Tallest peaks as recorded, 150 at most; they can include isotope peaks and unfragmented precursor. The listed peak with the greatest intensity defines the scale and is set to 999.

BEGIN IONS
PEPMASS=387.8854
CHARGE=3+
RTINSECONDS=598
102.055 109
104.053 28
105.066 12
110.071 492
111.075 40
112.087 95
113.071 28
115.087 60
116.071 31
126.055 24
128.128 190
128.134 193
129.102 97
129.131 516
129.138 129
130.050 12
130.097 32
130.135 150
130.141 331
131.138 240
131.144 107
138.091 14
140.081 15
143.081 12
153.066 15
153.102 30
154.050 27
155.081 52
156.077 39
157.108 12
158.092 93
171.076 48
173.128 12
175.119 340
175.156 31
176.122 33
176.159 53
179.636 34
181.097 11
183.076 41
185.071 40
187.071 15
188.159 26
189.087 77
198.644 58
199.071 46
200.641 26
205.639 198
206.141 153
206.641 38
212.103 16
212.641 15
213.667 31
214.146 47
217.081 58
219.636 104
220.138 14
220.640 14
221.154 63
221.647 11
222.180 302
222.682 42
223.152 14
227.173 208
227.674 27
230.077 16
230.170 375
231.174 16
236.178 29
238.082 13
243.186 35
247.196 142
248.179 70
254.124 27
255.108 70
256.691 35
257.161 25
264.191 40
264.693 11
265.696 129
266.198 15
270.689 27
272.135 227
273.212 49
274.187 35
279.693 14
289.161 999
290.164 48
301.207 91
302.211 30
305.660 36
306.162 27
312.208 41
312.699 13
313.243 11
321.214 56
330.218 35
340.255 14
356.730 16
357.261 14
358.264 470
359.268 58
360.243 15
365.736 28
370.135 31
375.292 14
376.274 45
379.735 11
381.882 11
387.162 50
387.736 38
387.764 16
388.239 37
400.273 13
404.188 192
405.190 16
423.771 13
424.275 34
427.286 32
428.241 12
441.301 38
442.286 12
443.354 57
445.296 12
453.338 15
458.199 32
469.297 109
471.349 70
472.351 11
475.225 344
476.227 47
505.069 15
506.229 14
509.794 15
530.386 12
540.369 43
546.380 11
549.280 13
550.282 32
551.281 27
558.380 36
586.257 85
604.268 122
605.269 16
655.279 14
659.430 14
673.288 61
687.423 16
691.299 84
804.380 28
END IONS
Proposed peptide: [TMT6plex]-KLSEADNR
Confidence: 0.70
Not ruled out: K[TMT6plex]LSEADNR, probability 0.25
The fragments leave the site open.
Protein: Translocon-associated protein subunit gamma (SSR3, Q9UNL2)
Protein's organism: Homo sapiens
Annotated peaks for the first candidate: 289.16 -> y2, 129.13 -> reporter, 358.26 -> b1, 230.17 -> tag ion, 475.23 -> y4, 175.12 -> y1, 130.14 -> reporter, 131.14 -> reporter, 272.14 -> y2-17, 227.17 -> b2-18(2+), 128.13 -> reporter, 404.19 -> y3, 128.13 -> reporter, 130.14 -> reporter, 129.14 -> reporter, 604.27 -> y5, 102.06 -> imm E, 131.14 -> reporter, 112.09 -> imm R-17, 158.09 -> y1-17, 586.26 -> y5-18, 691.30 -> y6, 189.09 -> internal SE-28, 471.35 -> b2, 673.29 -> y6-18, 217.08 -> internal SE, 359.27 -> b1 13C, 443.35 -> a2, 290.16 -> y2 13C, 476.23 -> y4 13C, 199.07 -> internal SE-18, 540.37 -> b3-18, 558.38 -> b3, 179.64 -> b1(2+), 176.12 -> y1 13C, 458.20 -> y4-17, 236.18 -> b2(2+), 804.38 -> y7, 227.67 -> b2-18(2+) 13C, 270.69 -> b3-18(2+), 605.27 -> y5 13C, 687.42 -> b4, 230.08 -> internal DN, 405.19 -> y3 13C, 231.17 -> tag ion 13C, 453.34 -> b2-18, 187.07 -> internal AD, 279.69 -> b3(2+), 659.43 -> a4, 157.11 -> y1-18, 428.24 -> b6-18(2+), 530.39 -> a3, 472.35 -> b2 13C, 381.88 -> parent-18(3+), 379.74 -> b5(2+)

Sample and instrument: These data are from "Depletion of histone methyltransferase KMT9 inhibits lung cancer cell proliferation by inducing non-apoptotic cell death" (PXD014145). The sample under study is from Homo sapiens. Sample details: strain: A549; material: cells; time: 3 days after transfection; medium: DMEM with 10% fetal calf serum; mixed conditions: siControl and siKMT9alpha knock-down, 4 replicates each. The proteins were cleaved with trypsin. The mass spectrometer used was Q Exactive, with HCD as the fragmentation method.